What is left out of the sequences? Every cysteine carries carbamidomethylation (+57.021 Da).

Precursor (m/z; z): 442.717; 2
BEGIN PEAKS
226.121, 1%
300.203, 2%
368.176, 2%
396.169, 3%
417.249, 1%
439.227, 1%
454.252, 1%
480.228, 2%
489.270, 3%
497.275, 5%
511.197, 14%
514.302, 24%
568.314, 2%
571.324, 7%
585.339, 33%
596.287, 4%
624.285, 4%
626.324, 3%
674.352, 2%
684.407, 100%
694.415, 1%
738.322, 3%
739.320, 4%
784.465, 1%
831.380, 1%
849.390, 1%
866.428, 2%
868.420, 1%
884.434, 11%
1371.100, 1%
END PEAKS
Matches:
  [Gln->pyro-Glu]-QFHDLNK, 90%
Elemental formula: C40H57N11O12
Cleavages seen: 5 of 6
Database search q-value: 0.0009
Residues the ladder does not order: Q1-F2
Assigned peaks: a3 368.18; b3 396.17; y4 489.27; b4 511.20; a5 596.29; b5 624.29; y5 626.32; b6 738.32; precursor 884.43
Further peaks fit a co-eluting peptide: TVVAPIER [z=2] - y3 417.25; y4 514.30; y5 585.34; y6 684.41

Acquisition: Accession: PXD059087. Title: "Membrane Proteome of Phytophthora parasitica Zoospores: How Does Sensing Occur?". In terms of species, the sample is from Phytophthora nicotianae. Sample conditions: material: zoospore flagella membrane fraction; time: zoospore stage; medium: V8 liquid medium, then 2% water agar for 7 days, zoospores released in water; extract: membrane-enriched (Mem-PER), SDS-PAGE gel band in-gel tryptic digest. The peptides result from digestion with trypsin. The measurements were made on timsTOF Pro.